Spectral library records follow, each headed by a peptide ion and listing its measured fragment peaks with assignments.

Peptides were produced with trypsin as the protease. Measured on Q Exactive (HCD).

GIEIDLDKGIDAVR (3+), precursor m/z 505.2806
110.071=36 / 112.087=11 imm. R-NH3 / 116.071=11 / 120.081=167 / 129.066=48 /
129.102=245 / 130.065=24 / 130.086=29 / 136.076=107 / 141.102=17 /
143.118=999 a2 / 147.113=54 / 149.045=17 / 157.133=75 / 158.092=21 y1-NH3 /
159.076=14 internal DA-CO / 159.092=20 / 167.055=30 / 170.117=13 / 171.113=251 b2 /
173.128=15 / 175.119=168 y1 / 183.113=24 / 185.092=12 / 185.128=16 /
185.165=12 / 187.071=11 internal DA / 197.128=117 / 199.180=21 / 200.139=15 /
201.123=140 internal ID-CO / 202.107=14 / 204.134=14 / 209.092=13 / 213.087=14 /
215.139=203 internal IE-CO / 219.149=12 / 221.128=14 / 225.123=87 internal IE-H2O / 226.118=80 /
229.118=83 internal ID / 230.077=11 / 243.134=31 internal IE / 244.129=50 internal DK / 251.102=16 /
257.160=16 y2-NH3 / 274.188=21 y2 / 286.139=15 internal GID / 300.155=48 b3 / 340.150=64 internal EID-H2O /
344.145=19 internal DLD / 345.224=161 y3 / 358.161=30 internal EID / 360.029=18 / 371.215=18 y7-NH3++ /
379.729=68 y7++ / 400.983=34 / 414.235=12 internal LDKG / 418.995=144 / 426.763=15 /
437.243=51 y8++ / 456.230=21 / 460.251=97 y4 / 493.785=58 y9++ / 542.790=18 y10-NH3++ /
547.255=14 / 551.298=127 y10++ / 571.258=11 / 573.336=34 y5 / 607.840=53 y11++ /
608.341=65 y11++ isotope / 630.357=233 y6 / 663.356=75 y12-H2O++ / 672.361=65 y12++ / 672.863=66 y12++ isotope /
684.340=12 / 758.451=106 y7 / 783.406=17 / 873.478=90 y8 / 986.567=22 y9 /
1101.588=48 y10
Match confidence: almost certain

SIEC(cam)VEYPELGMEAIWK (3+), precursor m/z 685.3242
143.118=72 / 147.113=356 y1 / 157.133=155 / 159.091=453 imm. W / 161.074=84 /
169.097=83 / 169.133=85 / 170.060=206 / 171.076=110 / 171.113=148 /
173.092=79 / 173.128=999 a2 / 175.119=220 / 177.102=83 / 183.113=138 b2-H2O /
183.149=174 / 185.128=247 / 185.165=199 / 187.144=133 / 189.069=141 /
197.128=133 / 199.071=89 / 199.108=420 / 199.180=109 / 200.139=109 /
201.087=178 / 201.123=536 b2 / 204.134=86 / 211.144=194 / 213.087=108 /
213.160=123 / 215.139=148 / 217.081=128 / 219.113=104 / 226.118=82 /
227.102=704 / 227.175=84 / 228.134=143 / 229.118=324 / 232.111=211 /
233.165=166 / 243.134=128 / 244.129=73 / 245.077=73 / 260.106=138 /
260.197=74 / 261.123=75 / 265.118=70 / 272.070=165 / 272.173=97 /
284.124=77 / 288.171=72 / 290.080=216 / 298.139=126 / 300.155=122 internal ELG /
312.155=94 b3-H2O / 314.171=74 internal EAI / 316.166=99 y2-NH3 / 318.112=119 internal GME / 330.166=110 b3 /
331.130=109 / 332.128=107 internal MEA / 333.192=646 y2 / 340.186=172 internal PEL / 341.146=74 /
343.143=72 / 343.162=70 / 348.188=87 / 355.069=70 / 359.028=206 /
371.138=220 internal EC(cam)V-H2O / 389.148=539 internal EC(cam)V / 399.187=139 / 446.276=159 y3 / 463.215=91 /
480.246=133 / 490.196=91 b4 / 498.257=91 / 500.180=128 / 502.232=231 internal IEC(cam)V /
517.313=182 y4 / 534.252=88 / 552.216=84 internal C(cam)VEY / 571.252=111 b5-H2O / 587.301=116 y10++ /
589.264=102 b5 / 608.314=79 / 646.357=160 y5 / 657.293=73 internal PELGME / 688.311=73 /
700.296=102 b6-H2O / 718.308=97 b6 / 728.323=134 / 777.398=112 y6 / 834.417=651 y7 /
881.371=129 b7 / 947.500=271 y8 / 1076.542=77 y9 / 1077.547=83 y9 isotope / 1173.595=129 y10
Match confidence: almost certain

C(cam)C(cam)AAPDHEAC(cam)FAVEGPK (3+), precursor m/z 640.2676
133.043=442 a1 / 136.076=107 / 139.050=216 / 144.011=56 / 147.113=120 y1 /
155.081=87 internal GP / 156.077=45 / 160.054=46 / 161.038=216 / 175.119=47 /
178.064=999 / 180.060=34 / 187.053=36 / 195.076=57 / 204.080=141 internal C(cam)A-CO /
210.087=49 / 213.033=147 / 213.087=78 internal PD / 226.155=117 y2-H2O / 230.059=132 /
232.075=110 internal C(cam)A / 236.066=37 / 244.165=272 y2 / 249.098=58 internal HE-H2O / 249.159=92 /
253.093=92 internal DH / 259.020=59 / 267.108=144 internal HE / 275.063=53 / 276.047=74 /
283.176=43 y3-H2O / 284.070=173 / 284.123=34 internal APD / 293.073=100 a2 / 301.096=317 /
301.187=823 y3 / 303.112=126 internal C(cam)AA / 304.042=141 / 311.134=35 / 320.136=52 /
321.068=415 b2 / 322.151=62 / 332.135=52 / 350.145=162 internal PDH / 375.079=102 /
379.143=96 internal AC(cam)F / 382.135=47 internal DHE / 392.105=438 b3 / 392.646=54 / 397.638=59 b7-H2O++ /
406.644=110 b7++ / 410.130=72 / 412.219=152 y4-H2O / 421.182=63 internal APDH / 430.229=319 y4 /
433.183=33 / 445.132=41 b4-H2O / 450.180=42 internal AC(cam)FA / 451.194=49 / 461.177=65 /
462.158=62 b8-H2O++ / 463.141=177 b4 / 471.164=72 b8++ / 479.188=186 internal PDHE / 492.220=58 /
506.685=36 b9++ / 522.231=43 / 529.298=175 y5 / 550.225=152 internal PDHEA / 593.270=34 /
600.335=196 y6 / 604.780=35 / 605.278=36 / 621.261=122 / 622.333=38 /
622.790=395 y11++ / 657.211=59 b6-H2O / 663.295=40 / 675.222=37 b6 / 680.303=58 y12++ /
680.803=64 y12++ isotope / 685.296=36 / 692.299=46 / 710.255=47 internal PDHEAC(cam) / 719.824=180 y13-H2O++ /
728.829=495 y13++ / 747.403=201 y7 / 755.340=36 y14-H2O++ / 764.348=207 y14++ / 781.290=38 /
799.866=182 y15++ / 879.882=82 y16++ / 907.433=213 y8 / 928.362=59 / 978.471=458 y9 /
999.394=36 / 1003.516=64 / 1089.501=35 y10-H2O / 1107.513=313 y10 / 1244.570=47 y11
Match confidence: almost certain

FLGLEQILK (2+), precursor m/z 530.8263
74.061=26 / 84.045=51 imm. E-H2O / 84.081=86 imm. K-NH3 / 86.097=678 imm. L/I / 87.056=20 /
91.969=30 / 101.071=25 imm. Q / 102.055=37 imm. E / 104.053=12 / 110.071=25 /
120.081=999 imm. F / 129.102=92 y1-H2O / 130.065=40 / 130.086=54 y1-NH3 / 136.076=100 /
143.118=67 internal LG-CO / 147.113=92 y1 / 157.134=10 / 159.092=40 / 171.113=59 internal LG /
173.128=11 / 175.119=46 / 185.128=10 / 187.144=10 / 197.128=13 /
199.180=13 / 201.123=30 / 202.107=12 / 216.123=13 / 233.165=495 a2 /
240.098=39 internal EQ-H2O / 258.108=59 internal EQ / 260.196=50 y2 / 261.159=50 b2 / 300.156=39 internal GLE /
317.181=12 / 318.181=36 b3 / 353.183=11 internal LEQ-H2O / 367.234=11 / 371.191=20 internal LEQ /
373.281=22 y3 / 395.228=24 / 428.213=37 internal GLEQ / 498.237=22 / 501.339=11 y4 /
513.302=13 / 524.271=22 / 541.298=41 / 629.377=13 / 630.381=39 y5 /
800.486=163 y7 / 913.563=22 y8
Match confidence: almost certain